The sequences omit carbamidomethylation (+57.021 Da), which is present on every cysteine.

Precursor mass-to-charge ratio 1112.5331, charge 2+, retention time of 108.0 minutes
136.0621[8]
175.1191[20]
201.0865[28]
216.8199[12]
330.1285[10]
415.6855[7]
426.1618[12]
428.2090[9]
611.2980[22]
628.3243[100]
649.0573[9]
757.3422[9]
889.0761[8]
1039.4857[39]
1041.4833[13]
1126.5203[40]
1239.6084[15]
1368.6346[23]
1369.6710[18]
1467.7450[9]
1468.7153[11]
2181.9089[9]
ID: AEEAGADLVEISPNAEPPVCR, strong
Modifications: only the fixed ones; Elemental formula: C93H150N26O35S; Calculated monoisotopic mass: 2223.0478 Da; Explained intensity: 73%; Cleavages seen: 9 of 20
Assignments:
* 628.3243 = y5
* 1126.5203 = y10
* 1039.4857 = y9
* 201.0865 = b2
* 1368.6346 = y12
* 611.2980 = y5-NH3
* 175.1191 = y1
* 1239.6084 = y11
* 330.1285 = b3
* 757.3422 = b8
* 1467.7450 = y13

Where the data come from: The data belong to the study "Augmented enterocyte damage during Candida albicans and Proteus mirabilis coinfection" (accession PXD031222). The study covers Candida albicans and Proteus mirabilis HI4320. The sample: strain: HI4320; medium: KBM cell culture medium; treatment: none (unconditioned medium); time: 5 h. Enzyme used for proteolysis: trypsin. Instrument for these spectra: Q Exactive HF.